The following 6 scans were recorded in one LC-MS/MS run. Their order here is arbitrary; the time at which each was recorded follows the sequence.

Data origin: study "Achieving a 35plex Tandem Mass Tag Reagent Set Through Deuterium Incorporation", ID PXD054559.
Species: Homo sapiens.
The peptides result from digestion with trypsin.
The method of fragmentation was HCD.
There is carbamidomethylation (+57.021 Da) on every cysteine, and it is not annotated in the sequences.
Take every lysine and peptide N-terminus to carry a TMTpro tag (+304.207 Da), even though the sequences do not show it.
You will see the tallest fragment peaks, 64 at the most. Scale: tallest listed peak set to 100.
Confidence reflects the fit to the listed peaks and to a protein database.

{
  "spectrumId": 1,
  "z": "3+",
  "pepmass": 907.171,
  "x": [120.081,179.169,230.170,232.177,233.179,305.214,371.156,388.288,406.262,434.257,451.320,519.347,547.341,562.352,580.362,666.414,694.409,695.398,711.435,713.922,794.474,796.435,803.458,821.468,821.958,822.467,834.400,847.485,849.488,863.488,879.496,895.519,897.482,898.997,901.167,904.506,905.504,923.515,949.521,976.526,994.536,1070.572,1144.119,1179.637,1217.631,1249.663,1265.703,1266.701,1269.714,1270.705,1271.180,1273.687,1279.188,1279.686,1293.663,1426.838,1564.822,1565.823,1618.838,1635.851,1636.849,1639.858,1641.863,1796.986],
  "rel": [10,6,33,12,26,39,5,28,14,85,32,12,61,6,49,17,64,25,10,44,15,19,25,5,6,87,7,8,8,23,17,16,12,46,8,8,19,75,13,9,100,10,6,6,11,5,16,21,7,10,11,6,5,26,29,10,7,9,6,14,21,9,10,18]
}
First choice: ELFQTPGTDKPTTDEK 0.99
Peak labels: F immonium (120.081), whole tag (305.214), int(PGTD) (371.156), a1 (406.262), b1 (434.257), y1 (451.320), a2 (519.347), b2 (547.341), y2-H2O (562.352), y2 (580.362), a3 (666.414), b3 (694.409), y7++ (713.922), a4 (794.474), y4 (796.435), int(PGTDK) (803.458), y9++ (821.958), b4 (822.467), b10++ (863.488), a5 (895.519), y5 (897.482), y11++ (898.997), p-H2O+++ (901.167), b5-H2O (905.504), b5 (923.515), y12++ (949.521), y6-H2O (976.526), y6 (994.536), b14++ (1070.572), b9 (1293.663), y7 (1426.838), y11 (1796.986)
tR = 49.5 min

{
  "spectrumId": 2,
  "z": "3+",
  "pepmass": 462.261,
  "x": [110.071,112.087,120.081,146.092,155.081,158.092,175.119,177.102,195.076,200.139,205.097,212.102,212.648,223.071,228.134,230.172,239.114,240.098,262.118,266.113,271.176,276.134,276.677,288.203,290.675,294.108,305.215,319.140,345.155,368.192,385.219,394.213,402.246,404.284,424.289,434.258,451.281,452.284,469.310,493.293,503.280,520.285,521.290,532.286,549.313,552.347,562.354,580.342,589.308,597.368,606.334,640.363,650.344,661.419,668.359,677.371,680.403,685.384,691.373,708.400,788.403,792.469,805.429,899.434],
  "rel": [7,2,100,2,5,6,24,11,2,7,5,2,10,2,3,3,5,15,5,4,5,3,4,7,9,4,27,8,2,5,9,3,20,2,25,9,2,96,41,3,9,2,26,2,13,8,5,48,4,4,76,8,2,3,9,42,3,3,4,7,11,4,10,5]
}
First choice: FQQAGFNLR 0.99
Peak labels: R-NH3 immonium (112.087), F immonium (120.081), y1-NH3 (158.092), y1 (175.119), int(GF-CO) (177.102), int(NL-CO) (200.139), int(GF) (205.097), int(NL) (228.134), int(FN) (262.118), y2-NH3 (271.176), int(AGF) (276.134), y2 (288.203), whole tag (305.215), int(GFN) (319.140), y3-NH3 (385.219), y3 (402.246), a1 (424.289), b1 (452.284), y4-NH3 (532.286), y4 (549.313), a2 (552.347), b2 (580.342), y5-NH3 (589.308), y5 (606.334), y6 (677.371), a3 (680.403), b3-NH3 (691.373), b3 (708.400), y7-NH3 (788.403), y7 (805.429)
tR = 46.7 min

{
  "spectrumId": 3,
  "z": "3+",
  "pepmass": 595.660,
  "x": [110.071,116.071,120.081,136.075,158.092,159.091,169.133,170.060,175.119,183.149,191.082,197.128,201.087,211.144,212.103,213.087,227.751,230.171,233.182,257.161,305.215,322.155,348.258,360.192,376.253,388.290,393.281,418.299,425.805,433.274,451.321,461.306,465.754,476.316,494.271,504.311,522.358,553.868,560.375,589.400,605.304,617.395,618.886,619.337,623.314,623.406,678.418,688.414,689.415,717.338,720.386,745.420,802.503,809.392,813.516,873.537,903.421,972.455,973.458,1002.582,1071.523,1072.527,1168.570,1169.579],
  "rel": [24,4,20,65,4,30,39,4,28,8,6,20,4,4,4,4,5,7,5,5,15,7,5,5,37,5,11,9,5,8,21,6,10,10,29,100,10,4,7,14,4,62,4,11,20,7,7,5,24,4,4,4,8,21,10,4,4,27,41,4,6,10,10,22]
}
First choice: AQIPVYWEGYVR 0.99
Peak labels: Y immonium (136.075), y1-NH3 (158.092), W immonium (159.091), int(PV-CO) (169.133), y1 (175.119), int(IP-CO) (183.149), int(PV) (197.128), int(IP) (211.144), y2-NH3 (257.161), whole tag (305.215), a1 (348.258), int(PVY) (360.192), b1 (376.253), a2 (476.316), y4 (494.271), b2 (504.311), a3 (589.400), y5-H2O (605.304), b3 (617.395), y5 (623.314), y6 (809.392), b5 (813.516), y7 (972.455), y8 (1071.523), y9 (1168.570)
tR = 73.4 min

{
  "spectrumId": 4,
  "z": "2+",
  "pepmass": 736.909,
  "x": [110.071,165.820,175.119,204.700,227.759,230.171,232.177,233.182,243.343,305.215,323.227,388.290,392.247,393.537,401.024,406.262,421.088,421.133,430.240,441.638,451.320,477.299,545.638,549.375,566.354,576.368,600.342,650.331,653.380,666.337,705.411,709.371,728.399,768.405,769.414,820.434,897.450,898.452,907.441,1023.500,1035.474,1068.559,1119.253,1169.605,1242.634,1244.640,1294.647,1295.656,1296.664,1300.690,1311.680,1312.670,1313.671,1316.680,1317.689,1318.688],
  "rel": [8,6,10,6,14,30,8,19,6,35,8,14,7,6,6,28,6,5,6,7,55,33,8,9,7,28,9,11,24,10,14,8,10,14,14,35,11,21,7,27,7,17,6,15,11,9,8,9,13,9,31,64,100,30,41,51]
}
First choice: TAVEDSDK 0.99
Peak labels: whole tag (305.215), b1 (406.262), y1 (451.320), b2 (477.299), b3 (576.368), y3 (653.380), b4 (705.411), p-NH3++ (728.399), y4 (768.405), b5 (820.434), y5 (897.450)
tR = 15.2 min

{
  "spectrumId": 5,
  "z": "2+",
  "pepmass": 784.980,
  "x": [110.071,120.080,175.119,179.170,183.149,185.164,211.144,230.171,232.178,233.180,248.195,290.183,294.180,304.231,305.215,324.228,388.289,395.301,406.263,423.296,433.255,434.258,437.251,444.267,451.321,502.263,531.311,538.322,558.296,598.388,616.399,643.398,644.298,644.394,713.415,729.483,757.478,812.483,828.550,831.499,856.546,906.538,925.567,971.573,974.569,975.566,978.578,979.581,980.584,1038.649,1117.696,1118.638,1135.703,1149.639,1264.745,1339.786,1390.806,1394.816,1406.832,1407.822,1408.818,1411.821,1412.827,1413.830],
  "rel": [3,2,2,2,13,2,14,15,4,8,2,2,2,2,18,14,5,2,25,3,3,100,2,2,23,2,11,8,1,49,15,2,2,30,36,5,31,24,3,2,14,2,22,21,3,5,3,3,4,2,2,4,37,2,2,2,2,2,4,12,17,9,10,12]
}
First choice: EPILVDFK 0.99
Peak labels: F immonium (120.080), int(PI-CO) (183.149), int(PI) (211.144), whole tag (305.215), int(PIL) (324.228), a1 (406.263), int(PILV) (423.296), b1 (434.258), y1 (451.321), b2 (531.311), int(PILVD) (538.322), y2 (598.388), a3 (616.399), b3 (644.394), y3 (713.415), a4 (729.483), b4 (757.478), y4 (812.483), a5 (828.550), b5 (856.546), y5 (925.567), b6 (971.573), y6 (1038.649), y7-H2O (1117.696), b7 (1118.638), y7 (1135.703)
tR = 74.3 min

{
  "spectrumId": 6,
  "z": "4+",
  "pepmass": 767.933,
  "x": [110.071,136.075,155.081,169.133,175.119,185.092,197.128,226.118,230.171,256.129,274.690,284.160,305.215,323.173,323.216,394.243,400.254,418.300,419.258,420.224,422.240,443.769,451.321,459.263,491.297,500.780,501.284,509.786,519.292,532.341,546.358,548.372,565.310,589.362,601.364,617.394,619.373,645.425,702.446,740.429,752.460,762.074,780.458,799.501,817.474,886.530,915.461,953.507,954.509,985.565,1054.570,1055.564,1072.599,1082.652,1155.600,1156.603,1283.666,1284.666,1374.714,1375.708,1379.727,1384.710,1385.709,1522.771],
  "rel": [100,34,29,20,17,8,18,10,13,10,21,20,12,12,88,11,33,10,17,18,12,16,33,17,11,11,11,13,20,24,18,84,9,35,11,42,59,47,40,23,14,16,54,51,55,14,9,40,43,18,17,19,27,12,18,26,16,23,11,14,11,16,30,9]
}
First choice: NLSPTPASPNQGPPPQVPVSPGPPK 0.99
Peak labels: int(GP) (155.081), int(VP-CO) (169.133), int(SP) (185.092), int(VP) (197.128), int(PQ) (226.118), int(PAS) (256.129), y2++ (274.690), int(PVS) (284.160), whole tag (305.215), int(PPQ) (323.173), y3++ (323.216), y5++ (400.254), b1 (419.258), int(PPPQ) (420.224), int(PPQV) (422.240), y6++ (443.769), y1 (451.321), int(PPPQV) (519.292), b2 (532.341), y2 (548.372), b3-H2O (601.364), b3 (619.373), y3 (645.425), y4 (702.446), y5 (799.501), b5 (817.474), y6 (886.530), b7 (985.565), b8-NH3 (1055.564), b8 (1072.599), y8 (1082.652)
Likely interfering peptide: LQAYHTQTTPLIEYYR, charge 3, m/z 767.74; its peaks: y1 (175.119), b2 (546.358), b3 (617.394), b4 (780.458), y7 (953.507), y9 (1155.600), y10 (1283.666), y11 (1384.710)
tR = 54.7 min